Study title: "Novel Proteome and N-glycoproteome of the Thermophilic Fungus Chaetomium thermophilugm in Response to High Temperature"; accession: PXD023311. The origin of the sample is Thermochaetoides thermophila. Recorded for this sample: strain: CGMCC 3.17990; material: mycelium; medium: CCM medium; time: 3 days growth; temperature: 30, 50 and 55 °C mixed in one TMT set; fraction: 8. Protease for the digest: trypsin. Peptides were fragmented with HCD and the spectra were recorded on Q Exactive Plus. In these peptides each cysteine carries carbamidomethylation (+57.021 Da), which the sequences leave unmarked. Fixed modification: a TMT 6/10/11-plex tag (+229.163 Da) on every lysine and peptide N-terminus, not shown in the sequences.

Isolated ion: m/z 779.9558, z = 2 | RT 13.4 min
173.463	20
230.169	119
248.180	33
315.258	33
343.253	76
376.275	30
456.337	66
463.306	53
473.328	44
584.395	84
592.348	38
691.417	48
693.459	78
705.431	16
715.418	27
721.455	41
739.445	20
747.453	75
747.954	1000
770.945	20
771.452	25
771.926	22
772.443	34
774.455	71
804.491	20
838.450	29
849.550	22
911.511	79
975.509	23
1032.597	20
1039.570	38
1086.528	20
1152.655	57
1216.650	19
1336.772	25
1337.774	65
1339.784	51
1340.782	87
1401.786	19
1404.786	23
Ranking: {"ILQHM[Oxidation]VESK": "99%"}
Mods: oxidation on M5; Formula: C63[13C]8H121N15[15N]2O19S; Share of listed intensity explained: 77%; Source protein: UTP--glucose-1-phosphate uridylyltransferase (CTHT_0053750, G0SBJ0); Residues: 356-364; Organism: Chaetomium thermophilum; Residues the ladder does not order: none
Peak identities: 747.954 prec-CH4SO^2 | 230.169 intact tag | 584.395 b3 | 911.511 y6-CH4SO | 693.459 a4 | 343.253 b1 | 774.455 y5-CH4SO | 456.337 b2 | 1152.655 y8-CH4SO | 463.306 y2 | 691.417 y4 | 721.455 b4 | 1039.570 y7-CH4SO | 592.348 y3 | 315.258 a1 | 376.275 y1 | 838.450 y5 | 771.452 prec-H2O^2 13C | 975.509 y6 | 804.491 b5-CH4SO | 1032.597 b7-CH4SO | 770.945 prec-H2O^2 | 1216.650 y8